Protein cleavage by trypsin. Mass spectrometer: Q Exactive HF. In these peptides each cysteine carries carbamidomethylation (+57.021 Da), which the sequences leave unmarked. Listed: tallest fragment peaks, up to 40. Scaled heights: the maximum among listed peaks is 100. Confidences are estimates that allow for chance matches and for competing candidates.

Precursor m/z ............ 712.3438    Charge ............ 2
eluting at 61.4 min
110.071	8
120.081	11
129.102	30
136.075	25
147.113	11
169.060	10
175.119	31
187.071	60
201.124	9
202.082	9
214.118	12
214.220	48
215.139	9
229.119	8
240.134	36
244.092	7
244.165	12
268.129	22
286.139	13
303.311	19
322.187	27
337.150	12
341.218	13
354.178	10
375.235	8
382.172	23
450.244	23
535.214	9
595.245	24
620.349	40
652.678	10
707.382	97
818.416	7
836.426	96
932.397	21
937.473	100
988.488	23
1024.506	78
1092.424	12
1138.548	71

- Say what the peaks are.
  y1 +R 175.12, y2 +F 322.19, y3 +Q 450.24, y5 +GL 620.35, y6 +S 707.38, y7 +E 836.43, y8 +T 937.47, y9 +S 1024.51, y10 +N 1138.55, b2 +EG 187.07, b3 +V 286.14, y7-H2O 818.42, b2-H2O 169.06, b3-H2O 268.13, b4-H2O 382.17, internal NS 202.08, internal VN 214.12, F immonium 120.08

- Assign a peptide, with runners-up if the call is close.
  EGVNSTESGLQFR - very high

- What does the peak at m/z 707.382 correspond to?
  The peak at m/z 707.382 belongs to y6, i.e. the last 6 residues (SGLQFR), charge 1+.

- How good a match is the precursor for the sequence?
  Against the calculated m/z of 712.3442, the error is -0.6 ppm.

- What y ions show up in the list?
  y1, y2, y3, y5, y6, y7, y8, y9 and y10.